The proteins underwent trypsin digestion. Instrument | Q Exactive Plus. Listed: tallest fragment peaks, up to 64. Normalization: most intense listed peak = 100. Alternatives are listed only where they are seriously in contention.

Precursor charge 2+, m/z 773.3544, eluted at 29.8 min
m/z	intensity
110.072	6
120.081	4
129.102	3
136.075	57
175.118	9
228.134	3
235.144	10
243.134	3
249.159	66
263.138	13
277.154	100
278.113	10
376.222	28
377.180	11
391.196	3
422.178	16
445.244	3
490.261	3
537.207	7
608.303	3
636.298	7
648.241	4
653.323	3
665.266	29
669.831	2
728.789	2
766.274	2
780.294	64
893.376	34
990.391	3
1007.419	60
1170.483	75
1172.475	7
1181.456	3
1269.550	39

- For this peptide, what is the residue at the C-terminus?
  Arginine, symbol R.

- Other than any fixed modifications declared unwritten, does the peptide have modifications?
  Yes. To be listed: carbamidomethylation on C11.

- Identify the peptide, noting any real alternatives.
  LYVYNIDQDSC(cam)R - 0.99

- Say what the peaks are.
  277.154 is b2 | 1170.483 is y9 | 249.159 is a2 | 780.294 is y6 | 1007.419 is y8 | 136.075 is immonium Y | 1269.550 is y10 | 893.376 is y7 | 665.266 is y5 | 376.222 is b3 | 422.178 is y3 | 263.138 is YV internal | 377.180 is VYN internal | 235.144 is YV-28 internal | 278.113 is YN internal | 175.118 is y1 | 636.298 is b5-17 | 537.207 is y4 | 648.241 is y5-17 | 391.196 is YNI internal | 228.134 is NI internal | 990.391 is y8-17 | 653.323 is b5